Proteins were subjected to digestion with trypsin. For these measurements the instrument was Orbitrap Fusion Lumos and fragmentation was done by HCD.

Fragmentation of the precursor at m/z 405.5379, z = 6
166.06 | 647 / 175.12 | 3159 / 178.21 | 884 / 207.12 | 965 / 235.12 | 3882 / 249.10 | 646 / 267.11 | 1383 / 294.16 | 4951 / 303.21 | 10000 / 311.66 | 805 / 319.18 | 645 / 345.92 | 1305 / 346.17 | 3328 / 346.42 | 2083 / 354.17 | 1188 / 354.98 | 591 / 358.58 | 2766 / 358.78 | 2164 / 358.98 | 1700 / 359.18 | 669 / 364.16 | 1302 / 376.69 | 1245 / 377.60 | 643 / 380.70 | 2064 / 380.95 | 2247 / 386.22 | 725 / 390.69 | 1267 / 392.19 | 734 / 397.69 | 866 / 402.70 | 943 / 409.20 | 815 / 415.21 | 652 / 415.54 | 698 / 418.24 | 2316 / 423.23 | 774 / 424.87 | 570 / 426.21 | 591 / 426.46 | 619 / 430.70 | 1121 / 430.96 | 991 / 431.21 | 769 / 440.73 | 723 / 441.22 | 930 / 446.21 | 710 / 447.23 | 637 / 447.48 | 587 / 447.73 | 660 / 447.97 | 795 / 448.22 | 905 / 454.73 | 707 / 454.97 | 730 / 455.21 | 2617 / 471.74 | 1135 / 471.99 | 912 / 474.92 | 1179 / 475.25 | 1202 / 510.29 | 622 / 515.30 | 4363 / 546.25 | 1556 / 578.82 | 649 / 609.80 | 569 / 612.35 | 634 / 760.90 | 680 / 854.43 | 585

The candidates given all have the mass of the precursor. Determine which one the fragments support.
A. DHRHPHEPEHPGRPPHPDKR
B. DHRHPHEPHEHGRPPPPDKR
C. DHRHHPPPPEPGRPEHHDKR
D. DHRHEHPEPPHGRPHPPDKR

Choose B, DHRHPHEPHEHGRPPPPDKR.

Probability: 0.99
Fragment matches: {"175.12": "y1", "303.21": "y2", "364.16": "PHE internal", "386.22": "y10+++", "390.69": "b6++", "402.70": "p-NH3^6", "409.20": "b3", "418.24": "y3", "455.21": "b7++", "474.92": "y12+++", "475.25": "y12+++ M+1", "510.29": "y9++", "515.30": "y4", "546.25": "b4", "578.82": "y10++", "612.35": "y5"}